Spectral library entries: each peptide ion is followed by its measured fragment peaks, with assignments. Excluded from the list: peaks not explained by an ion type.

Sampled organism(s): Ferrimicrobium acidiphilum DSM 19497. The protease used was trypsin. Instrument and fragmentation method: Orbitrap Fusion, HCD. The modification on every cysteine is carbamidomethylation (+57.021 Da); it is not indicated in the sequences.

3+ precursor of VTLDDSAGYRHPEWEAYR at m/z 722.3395
(173.128 17) <a2>
(175.118 2) <y1>
(183.112 4) <b2-H2O>
(201.123 19) <b2>
(296.197 4) <b3-H2O>
(409.220 3) <y3>
(429.236 2) <b4>
(475.722 11) <y7^2+>
(622.304 2) <y9^2+>
(655.635 10) <y16^3+>
(655.969 19) <y16^3+ 13C>
(689.318 12) <y17^3+>
(689.652 25) <y17^3+ 13C>
(716.338 8) <prec-H2O^3+>
(732.345 9) <y11^2+>
(767.864 8) <y12^2+>
(768.365 9) <y12^2+ 13C>
(811.380 23) <y13^2+>
(853.383 3) <y6>
(868.893 23) <y14^2+>
(869.394 27) <y14^2+ 13C>
(926.407 43) <y15^2+>
(926.908 62) <y15^2+ 13C>
(950.435 9) <y7>
(973.946 2) <y16-H2O^2+>
(974.456 3) <y16-H2O^2+ 13C>
(982.949 67) <y16^2+>
(983.451 100) <y16^2+ 13C>
(1024.473 3) <y17-H2O^2+>
(1024.967 4) <y17-NH3^2+>
(1033.473 36) <y17^2+>
(1087.489 2) <y8>
(1215.573 6) <b11>
Conf.: firm, 99%

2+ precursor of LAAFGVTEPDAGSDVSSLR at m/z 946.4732
(185.128 5) <b2>
(256.165 9) <b3>
(304.165 2) <int. FGV>
(347.170 3) <int. AAFG>
(375.238 5) <y3>
(432.261 3) <a5>
(460.257 3) <b5>
(462.266 2) <y4>
(531.329 5) <a6>
(541.321 1) <b6-H2O>
(552.271 4) <y11^2+>
(559.325 5) <b6>
(561.335 7) <y5>
(642.353 3) <b7-H2O>
(660.372 2) <b7>
(676.354 1) <y6>
(761.423 2) <a8>
(763.403 1) <y7>
(771.400 4) <b8-H2O>
(789.415 3) <b8>
(810.388 1) <y16-NH3^2+>
(818.901 2) <y16^2+>
(820.416 8) <y8>
(891.453 17) <y9>
(1006.485 3) <y10>
(1086.512 2) <y11-NH3>
(1103.532 100) <y11>
(1214.568 4) <y12-H2O>
(1215.557 2) <y12-NH3>
(1232.575 19) <y12>
(1315.611 2) <y13-H2O>
(1316.609 2) <y13-NH3>
(1333.622 58) <y13>
(1432.690 9) <y14>
(1472.687 1) <y15-NH3>
(1489.710 19) <y15>
(1636.771 3) <y16>
Conf.: firm, 99%